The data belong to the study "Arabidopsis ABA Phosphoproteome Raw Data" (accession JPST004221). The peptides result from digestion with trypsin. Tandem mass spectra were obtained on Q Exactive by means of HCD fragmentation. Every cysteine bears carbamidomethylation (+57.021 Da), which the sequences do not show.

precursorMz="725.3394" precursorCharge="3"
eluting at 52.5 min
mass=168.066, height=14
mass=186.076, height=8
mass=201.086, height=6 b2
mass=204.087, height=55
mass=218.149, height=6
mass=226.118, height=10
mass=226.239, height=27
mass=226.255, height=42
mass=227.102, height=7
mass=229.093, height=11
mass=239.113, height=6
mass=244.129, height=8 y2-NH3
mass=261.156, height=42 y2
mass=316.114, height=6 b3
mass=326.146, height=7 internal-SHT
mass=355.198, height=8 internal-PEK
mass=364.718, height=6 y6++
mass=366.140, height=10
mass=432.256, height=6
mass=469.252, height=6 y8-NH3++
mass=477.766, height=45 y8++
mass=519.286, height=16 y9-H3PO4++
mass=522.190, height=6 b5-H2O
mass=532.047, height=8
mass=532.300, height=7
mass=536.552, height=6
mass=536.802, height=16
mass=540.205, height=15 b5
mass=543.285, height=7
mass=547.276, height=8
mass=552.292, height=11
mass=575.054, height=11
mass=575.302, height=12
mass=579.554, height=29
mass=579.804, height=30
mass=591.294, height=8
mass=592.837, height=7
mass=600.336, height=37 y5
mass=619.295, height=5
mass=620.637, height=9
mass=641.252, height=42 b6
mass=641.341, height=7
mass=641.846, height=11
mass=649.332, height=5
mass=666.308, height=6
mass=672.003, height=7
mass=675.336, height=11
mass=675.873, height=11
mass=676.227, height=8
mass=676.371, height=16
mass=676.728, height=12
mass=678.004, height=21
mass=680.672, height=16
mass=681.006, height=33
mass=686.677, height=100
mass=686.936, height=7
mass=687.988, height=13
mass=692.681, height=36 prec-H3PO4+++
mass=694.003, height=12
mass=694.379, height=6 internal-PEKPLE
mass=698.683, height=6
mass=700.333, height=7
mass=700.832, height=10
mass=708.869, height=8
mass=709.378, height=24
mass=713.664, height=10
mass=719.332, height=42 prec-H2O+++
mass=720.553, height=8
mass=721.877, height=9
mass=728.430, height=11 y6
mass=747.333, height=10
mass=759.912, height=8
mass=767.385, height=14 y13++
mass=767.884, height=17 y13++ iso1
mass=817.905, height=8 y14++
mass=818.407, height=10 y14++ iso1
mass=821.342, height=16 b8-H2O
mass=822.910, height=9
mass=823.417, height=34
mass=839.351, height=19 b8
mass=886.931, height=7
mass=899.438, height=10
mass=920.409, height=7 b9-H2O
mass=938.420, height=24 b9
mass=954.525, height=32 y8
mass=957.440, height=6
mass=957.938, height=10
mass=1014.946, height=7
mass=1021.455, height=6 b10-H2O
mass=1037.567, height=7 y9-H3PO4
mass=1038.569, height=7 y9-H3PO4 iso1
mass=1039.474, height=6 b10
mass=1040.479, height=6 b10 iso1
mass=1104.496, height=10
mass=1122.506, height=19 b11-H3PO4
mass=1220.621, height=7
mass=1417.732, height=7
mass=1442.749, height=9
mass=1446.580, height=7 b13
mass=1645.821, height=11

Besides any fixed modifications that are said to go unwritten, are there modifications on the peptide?
Yes. Modification list: acetylation on the N-terminus and phosphorylation on T11.

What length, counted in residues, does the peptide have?
Residue count: 19.

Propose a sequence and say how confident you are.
{"[Acetyl]-ASDSHTPTVTT[Phospho]PEKPLENK": 0.99}

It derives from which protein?
Neurofilament protein-like protein (At3g05900, F4J9K9), residues 2 to 20.

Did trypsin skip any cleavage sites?
None were missed.

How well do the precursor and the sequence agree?
+1.1 ppm, based on a calculated m/z of 725.3386.